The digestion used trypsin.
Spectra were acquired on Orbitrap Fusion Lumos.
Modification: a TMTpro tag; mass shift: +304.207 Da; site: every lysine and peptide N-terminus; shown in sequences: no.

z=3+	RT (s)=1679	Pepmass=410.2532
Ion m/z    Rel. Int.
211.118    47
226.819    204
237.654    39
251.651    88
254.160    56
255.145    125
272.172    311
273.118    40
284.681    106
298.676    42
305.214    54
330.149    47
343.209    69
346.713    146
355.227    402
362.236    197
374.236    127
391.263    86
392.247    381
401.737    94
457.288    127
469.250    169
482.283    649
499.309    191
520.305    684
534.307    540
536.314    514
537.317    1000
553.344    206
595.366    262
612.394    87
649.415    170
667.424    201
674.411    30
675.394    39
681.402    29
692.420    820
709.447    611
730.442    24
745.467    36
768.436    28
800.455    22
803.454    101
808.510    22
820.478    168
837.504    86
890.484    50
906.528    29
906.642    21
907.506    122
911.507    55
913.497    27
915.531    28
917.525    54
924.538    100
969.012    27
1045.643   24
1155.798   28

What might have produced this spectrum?
SQPIARPR - 99%

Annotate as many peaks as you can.
692.420 [y6-NH3]; 520.305 [b2]; 482.283 [y4-NH3]; 709.447 [y6]; 355.227 [y6(2+)]; 392.247 [b1]; 272.172 [y2]; 595.366 [y5-NH3]; 499.309 [y4]; 820.478 [y7-NH3]; 346.713 [y6-NH3(2+)]; 255.145 [y2-NH3]; 612.394 [y5]; 837.504 [y7]; 254.160 [y2-H2O]; 305.214 [intact tag]; 730.442 [b4]

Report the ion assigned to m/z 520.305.
You are looking at b2 at m/z 520.305, which corresponds to the first 2 residues (SQ), charge 1+.

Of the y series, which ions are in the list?
y2, y4, y5, y6 and y7.

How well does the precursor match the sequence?
The deviation from the calculated m/z of 410.2530 is +0.4 ppm.